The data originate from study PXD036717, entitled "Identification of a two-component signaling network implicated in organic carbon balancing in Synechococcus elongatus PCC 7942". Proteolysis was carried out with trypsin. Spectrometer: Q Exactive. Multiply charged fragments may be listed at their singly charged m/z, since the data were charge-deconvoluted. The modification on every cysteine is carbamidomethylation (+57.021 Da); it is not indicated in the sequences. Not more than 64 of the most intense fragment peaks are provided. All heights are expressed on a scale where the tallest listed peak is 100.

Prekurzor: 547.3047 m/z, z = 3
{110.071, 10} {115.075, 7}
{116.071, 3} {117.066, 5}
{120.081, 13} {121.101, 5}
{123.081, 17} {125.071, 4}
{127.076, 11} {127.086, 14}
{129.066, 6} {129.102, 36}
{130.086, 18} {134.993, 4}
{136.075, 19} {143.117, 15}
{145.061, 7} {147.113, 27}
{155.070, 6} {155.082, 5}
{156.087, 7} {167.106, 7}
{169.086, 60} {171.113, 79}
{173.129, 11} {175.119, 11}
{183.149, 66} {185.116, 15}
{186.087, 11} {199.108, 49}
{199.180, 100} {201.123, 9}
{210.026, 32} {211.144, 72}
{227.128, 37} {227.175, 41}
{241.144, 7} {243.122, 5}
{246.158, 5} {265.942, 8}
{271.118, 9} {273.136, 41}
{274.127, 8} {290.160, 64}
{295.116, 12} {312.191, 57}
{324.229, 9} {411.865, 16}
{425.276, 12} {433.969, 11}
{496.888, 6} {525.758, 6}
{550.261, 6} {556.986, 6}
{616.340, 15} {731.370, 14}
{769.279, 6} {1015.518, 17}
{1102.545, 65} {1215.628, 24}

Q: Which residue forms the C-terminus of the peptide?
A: Lysine (K).

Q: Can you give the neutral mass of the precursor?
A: 1638.892 Da, which is the difference m/z − 1.00728 multiplied by 3.

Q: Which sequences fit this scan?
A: TPLIISGQVDRPSEK, 99%

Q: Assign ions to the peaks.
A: 147.113 [y1]; 616.340 [y5]; 731.370 [y6]; 1015.518 [y9]; 1102.545 [y10]; 1215.628 [y11]; 199.108 [b2]; 312.191 [b3]; 425.276 [b4]; 129.102 [y1-H2O]; 130.086 [y1-NH3]; 171.113 [a2]; 324.229 [internal PLI]